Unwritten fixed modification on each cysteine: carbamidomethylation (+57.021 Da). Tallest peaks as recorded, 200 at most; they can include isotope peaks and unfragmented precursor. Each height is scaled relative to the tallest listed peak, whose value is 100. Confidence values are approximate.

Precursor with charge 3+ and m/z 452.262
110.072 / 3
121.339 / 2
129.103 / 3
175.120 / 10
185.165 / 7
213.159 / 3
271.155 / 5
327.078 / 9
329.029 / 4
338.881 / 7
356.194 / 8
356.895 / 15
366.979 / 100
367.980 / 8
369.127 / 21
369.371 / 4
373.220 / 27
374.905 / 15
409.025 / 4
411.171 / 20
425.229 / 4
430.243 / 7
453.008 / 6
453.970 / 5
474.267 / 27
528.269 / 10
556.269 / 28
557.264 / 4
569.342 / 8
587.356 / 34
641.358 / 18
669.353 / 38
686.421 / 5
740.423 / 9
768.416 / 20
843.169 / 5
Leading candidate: NRPGMLVLTPTR
Conf.: 0.99
Mods: none
Formula: C58H103N19O16S
Theoretical neutral mass: 1353.7551 Da
Bonds covered: 8 of 11
Protein match: Probable ATP-dependent RNA helicase DDX43 (DDX43, Q9NXZ2)
Taxon: Homo sapiens
Measured neutral mass: 1353.764 Da
Order not fixed by the main ion series: N1-R2, P3-G4, P10-T11
Peak assignments: y1 (175.120), internal-LV-CO (185.165), internal-LV (213.159), b2 (271.155), y3-NH3 (356.194), y3 (373.220), b4 (425.229), y4 (474.267), a5 (528.269), b5 (556.269), y5-H2O (569.342), y5 (587.356), a6 (641.358), b6 (669.353), y6 (686.421), a7 (740.423), b7 (768.416)

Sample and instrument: Sampled organism(s): Homo sapiens. The digesting enzyme was trypsin. Dissociation method: HCD.